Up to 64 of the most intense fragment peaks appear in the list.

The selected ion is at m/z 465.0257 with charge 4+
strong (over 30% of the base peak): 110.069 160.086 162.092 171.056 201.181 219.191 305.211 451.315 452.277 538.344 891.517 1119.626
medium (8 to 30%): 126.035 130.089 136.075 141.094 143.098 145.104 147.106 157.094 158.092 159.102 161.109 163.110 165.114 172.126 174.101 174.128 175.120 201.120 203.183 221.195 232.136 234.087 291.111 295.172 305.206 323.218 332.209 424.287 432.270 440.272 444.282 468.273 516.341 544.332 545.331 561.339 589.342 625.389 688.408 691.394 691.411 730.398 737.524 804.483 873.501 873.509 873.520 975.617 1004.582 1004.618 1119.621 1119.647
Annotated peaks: 451.315 [y1 +K[iTRAQ8plex]], 538.344 [y2 +S], 625.389 [y3 +S], 691.411 [b3 +[iTRAQ8plex]-RTE], 804.483 [b4 +I], 891.517 [b5 +S], 1004.618 [b6 +I], 1119.626 [b7 +D], 545.331 [b2-NH3], 873.509 [b5-H2O], 305.211 [tag ion]
Best match: [iTRAQ8plex]-RTEISIDISSK[iTRAQ8plex] - almost certain
Modified residues: an iTRAQ 8-plex tag on the N-terminus and an iTRAQ 8-plex tag on K11
Chemical formula: C66[13C]14H141N21[15N]2O26
Calculated mass: 1856.0829 Da
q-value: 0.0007
Species: Mus musculus
Measured neutral mass: 1856.074 Da
Residues whose order the peaks leave open: R1-E3

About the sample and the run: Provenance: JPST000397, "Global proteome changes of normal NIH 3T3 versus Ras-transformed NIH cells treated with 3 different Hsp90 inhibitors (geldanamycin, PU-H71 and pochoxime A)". Source species: Mus musculus. Sample details: material: cultured fibroblast cells; time: 24 h treatment; medium: DMEM with 10% fetal bovine serum; mixed in run: normal NIH-3T3 and Ras-transformed NIH-3T3 cells treated with vehicle (DMSO), geldanamycin, PU-H71 or pochoxime A. The sample was digested using trypsin. The instrument used was TripleTOF 5600.